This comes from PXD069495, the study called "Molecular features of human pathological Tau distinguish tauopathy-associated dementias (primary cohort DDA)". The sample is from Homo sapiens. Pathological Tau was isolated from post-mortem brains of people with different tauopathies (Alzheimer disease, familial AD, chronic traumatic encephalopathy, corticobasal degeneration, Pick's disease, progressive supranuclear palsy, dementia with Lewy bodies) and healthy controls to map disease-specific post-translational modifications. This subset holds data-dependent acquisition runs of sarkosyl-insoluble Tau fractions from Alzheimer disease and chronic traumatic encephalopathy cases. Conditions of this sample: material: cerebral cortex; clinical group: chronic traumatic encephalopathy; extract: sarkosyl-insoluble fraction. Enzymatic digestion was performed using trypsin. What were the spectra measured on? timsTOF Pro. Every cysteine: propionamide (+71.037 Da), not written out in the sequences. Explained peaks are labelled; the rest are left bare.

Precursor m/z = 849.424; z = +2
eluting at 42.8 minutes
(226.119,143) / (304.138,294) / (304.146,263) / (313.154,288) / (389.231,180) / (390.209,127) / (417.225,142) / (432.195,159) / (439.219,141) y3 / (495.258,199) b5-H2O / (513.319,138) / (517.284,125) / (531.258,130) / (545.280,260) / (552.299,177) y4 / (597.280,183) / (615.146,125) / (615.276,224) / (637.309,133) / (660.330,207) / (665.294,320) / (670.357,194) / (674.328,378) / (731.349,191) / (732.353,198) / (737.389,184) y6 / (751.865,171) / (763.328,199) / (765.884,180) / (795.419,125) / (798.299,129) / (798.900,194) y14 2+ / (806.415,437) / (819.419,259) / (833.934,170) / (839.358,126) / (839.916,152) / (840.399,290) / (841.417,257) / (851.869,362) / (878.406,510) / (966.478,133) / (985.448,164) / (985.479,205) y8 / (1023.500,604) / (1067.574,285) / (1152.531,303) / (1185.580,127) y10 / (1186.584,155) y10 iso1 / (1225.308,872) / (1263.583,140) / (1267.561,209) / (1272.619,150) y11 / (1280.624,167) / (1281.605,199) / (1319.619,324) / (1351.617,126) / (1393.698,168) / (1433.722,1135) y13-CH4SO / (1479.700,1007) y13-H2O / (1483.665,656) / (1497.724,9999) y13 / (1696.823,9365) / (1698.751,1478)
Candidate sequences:
1) TVPQSSLTM[+15.9949]GQLYEK	very strong
Mods: oxidation on M9; Molecular formula: C73H120N18O26S; Theoretical neutral mass: 1696.8342 Da; Backbone bonds with an ion: 8 of 14; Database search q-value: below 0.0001; Source protein: Gamma-aminobutyric acid receptor-associated protein-like 2 (GABARAPL2, P60520); Protein positions: 83-97